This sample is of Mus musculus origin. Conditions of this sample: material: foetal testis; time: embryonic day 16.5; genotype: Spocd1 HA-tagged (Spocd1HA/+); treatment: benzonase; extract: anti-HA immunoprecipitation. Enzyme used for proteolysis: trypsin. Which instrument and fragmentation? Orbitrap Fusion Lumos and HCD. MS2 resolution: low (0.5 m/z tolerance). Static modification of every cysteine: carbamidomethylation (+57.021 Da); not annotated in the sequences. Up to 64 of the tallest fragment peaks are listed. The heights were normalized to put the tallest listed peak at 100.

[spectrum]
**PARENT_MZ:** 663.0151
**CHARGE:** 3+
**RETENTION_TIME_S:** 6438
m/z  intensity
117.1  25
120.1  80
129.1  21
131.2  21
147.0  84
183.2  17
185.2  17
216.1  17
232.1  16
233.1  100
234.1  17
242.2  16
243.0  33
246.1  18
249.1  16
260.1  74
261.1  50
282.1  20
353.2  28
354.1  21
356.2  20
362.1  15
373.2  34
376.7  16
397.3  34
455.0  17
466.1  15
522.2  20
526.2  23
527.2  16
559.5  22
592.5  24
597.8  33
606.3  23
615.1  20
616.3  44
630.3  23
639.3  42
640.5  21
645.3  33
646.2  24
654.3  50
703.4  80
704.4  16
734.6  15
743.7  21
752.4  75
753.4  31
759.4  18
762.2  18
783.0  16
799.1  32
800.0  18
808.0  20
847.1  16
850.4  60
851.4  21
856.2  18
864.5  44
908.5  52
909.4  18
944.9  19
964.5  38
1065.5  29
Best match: VCLQNFESTGVLLEHLK (0.99)
Molecular formula: C88H143N23O27S
Precursor error: -0.5 ppm
Explained intensity: 39%
Bond coverage: 10 of 16
Source protein: Zinc finger protein PLAG1 (Plag1, Q9QYE0)
Position in protein: 154-170
Residues whose order the peaks leave open: C2-L3, Q4-N5, E7-T9, G10-V11, H15-L16
Fragment matches: 147.0 [y1+], 397.3 [y3+], 526.2 [y4+], 639.3 [y5+], 752.4 [y6+], 376.7 [y6++], 908.5 [y8+], 455.0 [y8++], 808.0 [y14++], 630.3 [y16+++], 373.2 [b3+], 615.1 [b5+], 762.2 [b6+], 129.1 [y1-H2O+], 232.1 [a2+], 242.2 [y2-H2O+ or b2-H2O+], 260.1 [b2+ or y2+], 864.5 [y15++ or b15++], 120.1 [Imm-F], 753.4 [y6+ isotope], 909.4 [y8+ isotope]